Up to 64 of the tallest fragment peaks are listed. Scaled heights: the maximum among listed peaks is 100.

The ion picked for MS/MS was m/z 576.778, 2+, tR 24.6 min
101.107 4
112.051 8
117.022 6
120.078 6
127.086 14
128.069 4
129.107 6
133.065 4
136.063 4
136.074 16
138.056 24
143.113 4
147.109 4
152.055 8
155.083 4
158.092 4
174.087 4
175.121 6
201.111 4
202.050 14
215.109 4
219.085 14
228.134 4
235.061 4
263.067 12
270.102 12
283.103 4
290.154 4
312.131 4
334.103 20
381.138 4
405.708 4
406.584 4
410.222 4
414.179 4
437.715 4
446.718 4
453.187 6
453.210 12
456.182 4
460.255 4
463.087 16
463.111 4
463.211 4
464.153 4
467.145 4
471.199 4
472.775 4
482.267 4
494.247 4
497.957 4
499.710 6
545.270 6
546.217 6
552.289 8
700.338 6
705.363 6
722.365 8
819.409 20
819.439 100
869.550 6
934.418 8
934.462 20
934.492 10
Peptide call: AM[Oxidation]DPGLVYDR (95%)
PTMs: oxidation on M2; Elemental formula: C49H77N13O17S; Share of listed intensity explained: 38%; Backbone bonds with an ion: 5 of 9; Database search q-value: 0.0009; Observed mass: 1151.541 Da; Stretches of unproven order: A1-M2, P4-L6, Y8-D9
Identified fragments: 136.074 immonium Y, 155.083 b2-CH4SO, 158.092 y1-NH3, 175.121 y1, 334.103 b3, 410.222 y7²⁺, 453.210 y3, 552.289 y4, 700.338 b7, 705.363 y6-NH3, 819.439 y7, 934.462 y8

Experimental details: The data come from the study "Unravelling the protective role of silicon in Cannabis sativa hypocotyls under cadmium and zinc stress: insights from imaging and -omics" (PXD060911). Sampled organism(s): Cannabis sativa. Sample details: material: hypocotyl; treatment: cadmium + silicon. Digested with trypsin. Instrument: TripleTOF 6600; fragmentation: CID.